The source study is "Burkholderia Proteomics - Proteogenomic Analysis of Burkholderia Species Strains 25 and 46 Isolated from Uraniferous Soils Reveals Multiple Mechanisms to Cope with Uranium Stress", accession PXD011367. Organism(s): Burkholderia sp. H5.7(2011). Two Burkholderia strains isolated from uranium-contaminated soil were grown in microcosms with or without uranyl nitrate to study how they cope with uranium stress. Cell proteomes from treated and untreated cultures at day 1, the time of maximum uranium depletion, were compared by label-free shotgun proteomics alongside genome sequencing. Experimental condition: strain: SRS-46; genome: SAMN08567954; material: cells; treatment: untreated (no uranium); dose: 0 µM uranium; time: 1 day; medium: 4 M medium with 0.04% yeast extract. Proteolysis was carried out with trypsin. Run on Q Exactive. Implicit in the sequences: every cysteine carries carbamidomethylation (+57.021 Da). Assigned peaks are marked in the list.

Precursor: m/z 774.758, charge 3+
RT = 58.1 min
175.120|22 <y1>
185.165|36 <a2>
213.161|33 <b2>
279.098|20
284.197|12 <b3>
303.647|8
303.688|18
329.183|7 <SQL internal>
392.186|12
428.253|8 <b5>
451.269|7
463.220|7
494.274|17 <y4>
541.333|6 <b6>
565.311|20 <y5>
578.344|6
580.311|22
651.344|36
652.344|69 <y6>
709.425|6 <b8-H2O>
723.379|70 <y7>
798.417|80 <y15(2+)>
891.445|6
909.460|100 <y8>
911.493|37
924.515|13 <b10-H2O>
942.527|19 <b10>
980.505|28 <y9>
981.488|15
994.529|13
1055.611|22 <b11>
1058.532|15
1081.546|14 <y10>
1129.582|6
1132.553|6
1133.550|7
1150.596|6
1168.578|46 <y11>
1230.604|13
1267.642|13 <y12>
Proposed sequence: VLASGLSVSQLVSTAWASAATFR, secure
Explained intensity: 71%
Bonds covered: 16 of 22
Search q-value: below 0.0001
From protein: Catalase-peroxidase (katG, A0A2S8J2Q6)
Measured neutral mass: 2321.252 Da